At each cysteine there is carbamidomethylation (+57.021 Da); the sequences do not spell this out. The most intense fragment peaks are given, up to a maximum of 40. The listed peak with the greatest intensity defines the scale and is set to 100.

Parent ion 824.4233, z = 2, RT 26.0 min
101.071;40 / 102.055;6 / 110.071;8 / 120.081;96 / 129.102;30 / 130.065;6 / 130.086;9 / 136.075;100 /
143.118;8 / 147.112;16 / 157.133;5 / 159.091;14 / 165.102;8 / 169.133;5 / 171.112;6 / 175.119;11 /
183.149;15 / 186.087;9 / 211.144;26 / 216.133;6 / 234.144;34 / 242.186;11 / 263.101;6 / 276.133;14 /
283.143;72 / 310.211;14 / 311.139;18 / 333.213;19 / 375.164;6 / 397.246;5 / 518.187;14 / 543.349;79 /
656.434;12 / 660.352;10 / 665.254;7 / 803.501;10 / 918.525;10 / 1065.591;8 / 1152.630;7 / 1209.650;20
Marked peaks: 101.071: imm Q | 120.081: imm F | 129.102: y1-H2O | 130.086: y1-NH3 | 136.075: imm Y | 147.112: y1 | 183.149: int(LP-CO) | 186.087: int(QG) | 211.144: int(LP) | 216.133: y2-H2O | 234.144: y2 | 263.101: int(FD) | 276.133: int(FQ) | 283.143: a2 | 310.211: int(PLV) | 311.139: b2 | 333.213: y3 | 397.246: int(PLVS) | 543.349: y5 | 656.434: y6 | 660.352: y12-H2O++ | 803.501: y7 | 918.525: y8 | 1065.591: y9 | 1152.630: y10 | 1209.650: y11
Best hit: YFQGSFDFLPLVSK
Match confidence: very high, 99%
Modified residues: none; Formula: C81H114N16O21; Bond coverage: 11 of 13; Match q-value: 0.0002; Stretches of unproven order: Y1-F2, P10-L11

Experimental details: The protein sample was treated with trypsin for digestion. Acquired on Q Exactive HF with HCD.